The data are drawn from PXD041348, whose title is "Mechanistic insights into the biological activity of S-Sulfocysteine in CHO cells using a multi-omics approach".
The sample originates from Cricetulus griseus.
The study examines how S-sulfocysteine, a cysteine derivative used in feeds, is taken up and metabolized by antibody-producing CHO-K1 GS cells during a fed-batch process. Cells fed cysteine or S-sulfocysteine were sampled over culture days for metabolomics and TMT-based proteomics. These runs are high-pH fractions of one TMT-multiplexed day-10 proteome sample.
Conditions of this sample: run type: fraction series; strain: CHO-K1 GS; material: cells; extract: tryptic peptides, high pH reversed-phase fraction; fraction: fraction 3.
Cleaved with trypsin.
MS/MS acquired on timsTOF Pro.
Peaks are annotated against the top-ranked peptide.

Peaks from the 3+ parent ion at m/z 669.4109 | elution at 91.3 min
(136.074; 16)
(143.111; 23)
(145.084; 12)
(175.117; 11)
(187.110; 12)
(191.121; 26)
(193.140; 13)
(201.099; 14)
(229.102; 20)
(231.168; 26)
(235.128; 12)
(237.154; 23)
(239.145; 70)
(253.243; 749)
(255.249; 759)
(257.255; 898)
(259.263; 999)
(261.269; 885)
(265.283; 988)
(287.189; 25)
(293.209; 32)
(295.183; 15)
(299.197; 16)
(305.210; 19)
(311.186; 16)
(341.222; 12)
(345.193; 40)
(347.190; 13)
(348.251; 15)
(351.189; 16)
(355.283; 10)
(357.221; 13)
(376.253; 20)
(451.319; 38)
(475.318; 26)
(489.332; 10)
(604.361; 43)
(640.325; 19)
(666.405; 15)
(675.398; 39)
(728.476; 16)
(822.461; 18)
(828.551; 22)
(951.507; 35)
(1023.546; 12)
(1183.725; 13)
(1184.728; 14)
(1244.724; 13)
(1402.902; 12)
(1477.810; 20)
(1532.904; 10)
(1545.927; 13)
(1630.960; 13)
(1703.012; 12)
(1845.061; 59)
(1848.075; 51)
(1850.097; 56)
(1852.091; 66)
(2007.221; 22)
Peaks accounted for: 451.32 y1, 666.41 y6++, 1630.96 y9, 376.25 b1, 475.32 b2, 604.36 b3, 675.40 b4, 822.46 b5, 951.51 b6, 348.25 a1
Possible peptides:
1. (+304.21)-AVEAFEATK(+304.21)K(+304.21), highly likely, 90%
Modified residues: a TMTpro tag on the N-terminus, a TMTpro tag on K9 and a TMTpro tag on K10
Protein match: Sorbitol dehydrogenase (Sord, G3H0S4)
Protein positions: 331-340
Precursor neutral mass: 2005.211 Da